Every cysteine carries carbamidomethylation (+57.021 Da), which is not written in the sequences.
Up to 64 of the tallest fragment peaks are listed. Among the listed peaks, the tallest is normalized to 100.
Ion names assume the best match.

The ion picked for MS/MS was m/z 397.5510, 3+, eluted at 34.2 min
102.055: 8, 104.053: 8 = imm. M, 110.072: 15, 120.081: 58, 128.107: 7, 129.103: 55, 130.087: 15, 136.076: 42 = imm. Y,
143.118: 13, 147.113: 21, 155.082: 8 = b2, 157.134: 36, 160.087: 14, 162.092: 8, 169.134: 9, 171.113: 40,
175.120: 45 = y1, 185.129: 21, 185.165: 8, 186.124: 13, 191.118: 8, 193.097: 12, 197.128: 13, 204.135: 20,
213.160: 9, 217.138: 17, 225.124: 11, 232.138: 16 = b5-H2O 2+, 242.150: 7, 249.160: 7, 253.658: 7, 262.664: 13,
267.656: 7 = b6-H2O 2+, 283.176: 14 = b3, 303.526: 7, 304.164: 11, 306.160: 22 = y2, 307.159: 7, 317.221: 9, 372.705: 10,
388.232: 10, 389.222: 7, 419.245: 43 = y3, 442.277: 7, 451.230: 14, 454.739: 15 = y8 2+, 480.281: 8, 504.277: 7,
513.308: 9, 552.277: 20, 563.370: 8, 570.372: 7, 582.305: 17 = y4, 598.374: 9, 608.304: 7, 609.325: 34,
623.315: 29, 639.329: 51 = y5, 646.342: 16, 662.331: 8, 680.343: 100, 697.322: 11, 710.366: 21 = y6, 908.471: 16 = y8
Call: PGKPTAGYLMR
Est. probability: 0.99
Lower-ranked matches: none found
Modified residues: none | Chemical formula: C53H87N15O14S | Monoisotopic mass: 1189.6278 Da | Explained intensity: 28% | Backbone bonds with an ion: 8 of 10 | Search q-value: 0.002 | From protein: Protein translocase subunit SecY (secY, A0ABT6T9B1) | Position in protein: 353-363 | Measured neutral mass: 1189.631 Da

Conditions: The origin of the sample is Cohnella sp. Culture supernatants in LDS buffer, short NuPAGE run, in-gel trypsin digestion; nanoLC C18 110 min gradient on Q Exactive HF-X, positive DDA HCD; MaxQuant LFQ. Sample details: strain: 56 VKM B-36720; genome: JAZDQE000000000; material: culture supernatant (secretome); extract: in-gel tryptic digest. Protease used: trypsin. Fragmentation | HCD.